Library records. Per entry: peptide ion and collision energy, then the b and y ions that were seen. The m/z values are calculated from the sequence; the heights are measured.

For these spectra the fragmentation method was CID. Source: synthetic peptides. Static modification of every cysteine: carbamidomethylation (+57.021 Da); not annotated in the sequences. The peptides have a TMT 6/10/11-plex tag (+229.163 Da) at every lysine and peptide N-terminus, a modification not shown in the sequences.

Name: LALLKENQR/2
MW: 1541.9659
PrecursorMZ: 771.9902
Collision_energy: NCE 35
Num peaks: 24
273.635 55 y4^2
303.178 55 y2
343.254 833 b1
414.291 721 b2
417.220 805 y3
452.264 28 y5^2
499.362 333 b5^2
508.806 333 y6^2
527.375 694 b3
546.263 694 y4
563.884 444 b6^2
565.348 194 y7^2
600.867 666 y8^2
620.905 166 b7^2
640.460 666 b4
684.934 999 b8^2
903.521 666 y5
997.717 500 b5
1016.605 527 y6
1126.760 860 b6
1129.689 666 y7
1200.726 999 y8
1240.803 222 b7
1368.861 638 b8

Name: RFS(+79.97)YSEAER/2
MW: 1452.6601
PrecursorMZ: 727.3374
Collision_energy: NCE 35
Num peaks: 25
252.624 110 y4^2
296.140 10 y5^2
304.162 80 y2
375.199 969 y3
377.672 20 y6^2
386.271 460 b1
432.204 10 b4^2
461.171 10 y7^2
475.720 50 b5^2
504.241 360 y4
533.340 390 b2
534.705 130 y8^2
540.242 40 b6^2
575.760 60 b7^2
591.273 819 y5
640.281 190 b8^2
700.338 160 b3
754.337 999 y6
863.401 60 b4
921.335 420 y7
950.433 90 b5
1068.403 390 y8
1079.476 539 b6
1150.513 100 b7
1279.556 609 b8

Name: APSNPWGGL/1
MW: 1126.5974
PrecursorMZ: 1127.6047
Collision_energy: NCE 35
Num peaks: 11
398.260 40 b2
432.224 20 y4
485.292 70 b3
529.277 340 y5
599.335 649 b4
643.320 70 y6
696.388 160 b5
827.405 999 y8
882.467 509 b6
939.489 350 b7
996.510 330 b8

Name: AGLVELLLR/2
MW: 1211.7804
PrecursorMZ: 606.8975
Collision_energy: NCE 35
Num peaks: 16
175.119 70 y1
288.203 30 y2
301.207 120 b1
358.229 110 b2
401.287 30 y3
471.313 240 b3
514.371 689 y4
570.381 230 b4
643.414 90 y5
699.424 999 b5
742.482 170 y6
812.508 609 b6
855.566 70 y7
912.588 340 y8
925.592 549 b7
1038.676 230 b8

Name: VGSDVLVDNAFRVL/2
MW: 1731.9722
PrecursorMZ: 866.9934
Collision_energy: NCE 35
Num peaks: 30
329.239 70 b1
386.260 40 b2
387.271 20 y3
473.292 50 b3
523.803 20 y9^2
534.340 40 y4
573.338 30 y10^2
588.319 420 b4
605.377 40 y5
630.851 30 y11^2
674.367 40 y12^2
687.387 230 b5
702.878 60 y13^2
719.420 809 y6
751.912 360 b12^2
800.472 649 b6
801.446 839 b13^2
834.447 999 y7
899.540 170 b7
933.515 70 y8
1014.567 659 b8
1046.599 100 y9
1128.610 50 b9
1145.668 360 y10
1199.647 60 b10
1260.695 60 y11
1346.715 40 b11
1347.727 50 y12
1404.748 150 y13
1502.816 40 b12

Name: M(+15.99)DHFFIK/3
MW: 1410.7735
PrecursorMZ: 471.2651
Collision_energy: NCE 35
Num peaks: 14
315.149 539 b3^2
318.718 20 y3^2
376.276 619 y1
377.206 110 b1
388.684 749 b4^2
392.252 80 y4^2
460.781 60 y5^2
489.360 999 y2
492.233 70 b2
518.760 200 b6^2
629.291 569 b3
636.428 979 y3
776.360 30 b4
783.497 100 y4

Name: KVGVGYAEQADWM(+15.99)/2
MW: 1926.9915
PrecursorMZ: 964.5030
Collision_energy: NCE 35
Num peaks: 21
352.133 20 y2
531.839 20 b6^2
567.358 20 b7^2
587.428 50 b1
631.879 60 b8^2
686.497 50 b2
695.908 120 b9^2
731.427 60 b10^2
743.518 20 b3
788.940 999 b11^2
842.586 60 b4
881.980 180 b12^2
899.608 20 b5
1062.671 30 b6
1086.420 10 y9
1133.708 40 b7
1242.510 10 y11
1262.751 60 b8
1390.809 30 b9
1461.847 20 b10
1576.874 30 b11

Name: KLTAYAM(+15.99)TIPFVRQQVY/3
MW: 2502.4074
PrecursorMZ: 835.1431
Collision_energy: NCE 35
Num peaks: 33
401.284 20 b3^2
409.208 20 y3
436.802 30 b4^2
518.782 130 y8^2
553.852 150 b6^2
587.428 120 b1
627.370 200 b7^2
677.894 509 b8^2
693.368 220 y5
699.366 20 y11^2
700.512 20 b2
734.436 400 b9^2
734.884 320 y12^2
782.962 20 b10^2
792.436 40 y6
801.560 30 b3
816.416 40 y13^2
856.497 50 b11^2
872.597 30 b4
906.031 50 b12^2
939.505 30 y7
984.081 30 b13^2
1035.660 40 b5
1036.557 999 y8
1048.111 30 b14^2
1106.697 30 b6
1112.140 120 b15^2
1149.641 50 y9
1161.674 20 b16^2
1250.689 30 y10
1354.781 10 b8
1467.865 40 b9
1468.762 30 y12

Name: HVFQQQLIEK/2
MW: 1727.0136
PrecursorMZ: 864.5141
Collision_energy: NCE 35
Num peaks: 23
367.229 509 b1
376.276 350 y1
435.245 20 b5^2
466.298 460 b2
499.274 40 b6^2
505.318 589 y2
612.359 20 b8^2
613.366 360 b3
618.402 390 y3
631.869 50 y8^2
676.880 30 b9^2
731.486 320 y4
741.424 460 b4
859.545 10 y5
869.483 110 b5
987.604 250 y6
997.542 320 b6
1110.626 370 b7
1115.662 260 y7
1223.710 370 b8
1262.731 999 y8
1352.752 380 b9
1361.799 460 y9

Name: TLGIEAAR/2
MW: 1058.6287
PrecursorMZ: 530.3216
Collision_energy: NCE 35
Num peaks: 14
175.119 250 y1
246.156 20 y2
317.193 569 y3
331.218 180 b1
444.302 120 b2
446.236 50 y4
501.323 210 b3
559.320 30 y5
614.407 260 b4
616.341 250 y6
729.425 330 y7
743.450 999 b5
814.487 390 b6
885.524 400 b7

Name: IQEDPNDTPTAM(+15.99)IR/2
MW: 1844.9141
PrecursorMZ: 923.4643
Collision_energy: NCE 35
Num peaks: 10
343.254 59 b1
471.313 59 b2
600.355 88 b3
704.376 29 y6
715.382 999 b4
805.424 411 y7
1041.505 617 b7
1131.546 529 y10
1142.553 59 b8
1246.573 29 y11

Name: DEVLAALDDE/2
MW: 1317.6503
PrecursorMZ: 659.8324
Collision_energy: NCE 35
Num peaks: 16
263.087 110 y2
345.197 30 b1
378.114 230 y3
474.240 70 b2
491.198 470 y4
562.235 370 y5
573.308 310 b3
633.273 340 y6
686.392 330 b4
746.357 190 y7
757.429 519 b5
828.466 999 b6
845.425 20 y8
941.551 569 b7
1056.578 140 b8
1171.604 50 b9